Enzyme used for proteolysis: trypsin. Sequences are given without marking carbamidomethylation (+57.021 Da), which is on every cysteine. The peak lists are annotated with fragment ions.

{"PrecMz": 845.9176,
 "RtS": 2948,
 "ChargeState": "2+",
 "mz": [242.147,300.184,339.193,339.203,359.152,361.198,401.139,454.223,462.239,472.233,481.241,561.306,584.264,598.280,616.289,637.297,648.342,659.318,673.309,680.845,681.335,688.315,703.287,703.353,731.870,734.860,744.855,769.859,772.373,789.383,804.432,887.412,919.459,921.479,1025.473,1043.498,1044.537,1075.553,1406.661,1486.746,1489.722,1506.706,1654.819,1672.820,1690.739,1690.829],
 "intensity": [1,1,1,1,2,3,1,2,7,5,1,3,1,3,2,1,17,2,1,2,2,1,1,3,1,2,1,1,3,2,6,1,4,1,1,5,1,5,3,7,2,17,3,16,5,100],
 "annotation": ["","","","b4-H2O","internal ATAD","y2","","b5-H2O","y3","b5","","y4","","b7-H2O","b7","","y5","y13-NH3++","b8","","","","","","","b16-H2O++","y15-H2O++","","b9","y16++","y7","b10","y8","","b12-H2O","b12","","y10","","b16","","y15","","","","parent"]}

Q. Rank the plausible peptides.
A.
#1 IATADGSGVDGVSVTRW: firm

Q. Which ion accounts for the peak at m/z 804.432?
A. The peak at m/z 804.432 is the ion y7, which here means the last 7 residues (GVSVTRW), charge 1+.